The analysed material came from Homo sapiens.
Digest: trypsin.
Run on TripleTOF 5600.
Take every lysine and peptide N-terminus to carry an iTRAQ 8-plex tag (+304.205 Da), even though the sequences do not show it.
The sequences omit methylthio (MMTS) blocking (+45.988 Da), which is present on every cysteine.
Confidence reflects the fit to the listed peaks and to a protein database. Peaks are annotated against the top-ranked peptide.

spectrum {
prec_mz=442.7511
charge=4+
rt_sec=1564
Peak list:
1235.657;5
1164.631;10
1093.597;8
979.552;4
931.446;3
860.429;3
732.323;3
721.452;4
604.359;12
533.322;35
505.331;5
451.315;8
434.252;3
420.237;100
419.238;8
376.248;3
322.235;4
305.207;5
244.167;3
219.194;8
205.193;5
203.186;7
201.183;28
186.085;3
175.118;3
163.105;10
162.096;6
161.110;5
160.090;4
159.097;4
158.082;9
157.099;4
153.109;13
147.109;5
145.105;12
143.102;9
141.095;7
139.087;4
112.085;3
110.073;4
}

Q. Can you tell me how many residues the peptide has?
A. It has 10 residues.

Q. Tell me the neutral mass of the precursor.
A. By the relation M = (m/z − 1.00728) × 4, M is 1766.975 Da.

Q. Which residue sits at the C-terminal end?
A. That is lysine (K).

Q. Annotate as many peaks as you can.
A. 112.085 [Imm-R-NH3], 186.085 [int(AN)], 420.237 [b1], 451.315 [y1], 505.331 [a2], 533.322 [b2], 604.359 [b3], 721.452 [y3], 979.552 [y5], 1093.597 [y6], 1164.631 [y7], 1235.657 [y8]

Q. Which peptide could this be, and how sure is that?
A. DIAANEENRK, probability 99%